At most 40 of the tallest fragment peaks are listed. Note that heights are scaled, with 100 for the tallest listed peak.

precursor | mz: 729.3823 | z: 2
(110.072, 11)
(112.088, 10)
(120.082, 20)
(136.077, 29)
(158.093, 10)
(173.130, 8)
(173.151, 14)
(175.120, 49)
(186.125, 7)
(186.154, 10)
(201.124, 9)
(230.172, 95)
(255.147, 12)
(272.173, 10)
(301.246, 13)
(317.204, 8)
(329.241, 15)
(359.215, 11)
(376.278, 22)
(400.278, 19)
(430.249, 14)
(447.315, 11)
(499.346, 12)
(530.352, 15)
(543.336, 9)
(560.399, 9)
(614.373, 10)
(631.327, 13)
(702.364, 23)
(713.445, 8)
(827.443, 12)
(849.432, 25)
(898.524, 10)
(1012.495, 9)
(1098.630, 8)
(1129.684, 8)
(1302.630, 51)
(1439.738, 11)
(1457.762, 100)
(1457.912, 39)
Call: (+229.16)-SNAEAFYASIR
Match confidence: 0.99
PTMs: a TMT 6/10/11-plex tag on the N-terminus; Elemental formula: C62[13C]4H101N16[15N]O20
Ions assigned: y1 = 175.120; y7 = 827.443; b1 = 317.204; b4 = 631.327; b5 = 702.364; b6 = 849.432; b7 = 1012.495; y1-NH3 = 158.093; prec = 1457.762; immonium R-NH3 = 112.088; immonium F = 120.082; immonium Y = 136.077; tag ion = 230.172

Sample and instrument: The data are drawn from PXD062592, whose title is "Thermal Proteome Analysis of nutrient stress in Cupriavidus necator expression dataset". Sample source (organism): Cupriavidus necator H16. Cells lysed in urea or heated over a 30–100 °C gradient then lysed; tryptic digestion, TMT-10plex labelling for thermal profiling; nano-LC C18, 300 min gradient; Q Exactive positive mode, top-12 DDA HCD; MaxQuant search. Sample details: strain: H16; material: cells. The peptides come from proteins digested with trypsin. Instrument of acquisition: Q Exactive. These are deconvoluted peaks, so an ion of higher charge, the precursor included, can appear at its 1+ m/z.